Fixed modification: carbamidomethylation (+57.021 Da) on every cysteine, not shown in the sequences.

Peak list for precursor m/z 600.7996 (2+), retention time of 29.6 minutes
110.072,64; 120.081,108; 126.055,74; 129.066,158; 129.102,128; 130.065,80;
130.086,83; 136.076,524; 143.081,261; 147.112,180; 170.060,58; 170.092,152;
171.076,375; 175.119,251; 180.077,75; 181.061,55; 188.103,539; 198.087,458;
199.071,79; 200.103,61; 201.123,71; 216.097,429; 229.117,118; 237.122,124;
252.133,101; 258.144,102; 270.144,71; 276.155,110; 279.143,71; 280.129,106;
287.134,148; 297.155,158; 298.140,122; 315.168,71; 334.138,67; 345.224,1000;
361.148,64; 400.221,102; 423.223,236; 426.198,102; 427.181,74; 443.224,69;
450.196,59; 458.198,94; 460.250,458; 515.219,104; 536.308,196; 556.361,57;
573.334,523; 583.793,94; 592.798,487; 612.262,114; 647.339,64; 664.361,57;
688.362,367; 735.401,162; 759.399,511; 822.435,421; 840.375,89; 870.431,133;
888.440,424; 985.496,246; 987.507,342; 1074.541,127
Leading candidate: NTYSAQLFEK
Est. probability: 0.99
Modified residues: none | Theoretical neutral mass: 1199.5823 Da | Bonds covered: 8 of 9 | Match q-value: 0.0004 | Neutral mass: 1199.585 Da
What each peak is:
m/z 188.103: a2
m/z 136.076: immonium Y
m/z 198.087: b2-H2O
m/z 216.097: b2
m/z 822.435: y7
m/z 985.496: y8
m/z 423.223: y3
m/z 536.308: y4
m/z 147.112: y1
m/z 735.401: y6
m/z 287.134: internal SAQ
m/z 129.102: y1-H2O
m/z 276.155: y2
m/z 120.081: immonium F
m/z 400.221: internal SAQL
m/z 258.144: y2-H2O
m/z 130.086: y1-NH3
m/z 199.071: b2-NH3
m/z 361.148: b3-H2O
m/z 647.339: y5-NH3
m/z 450.196: internal YSAQ
m/z 664.361: y5

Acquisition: Enzymatic digestion was performed using trypsin. Acquisition details: instrument Q Exactive, fragmentation HCD.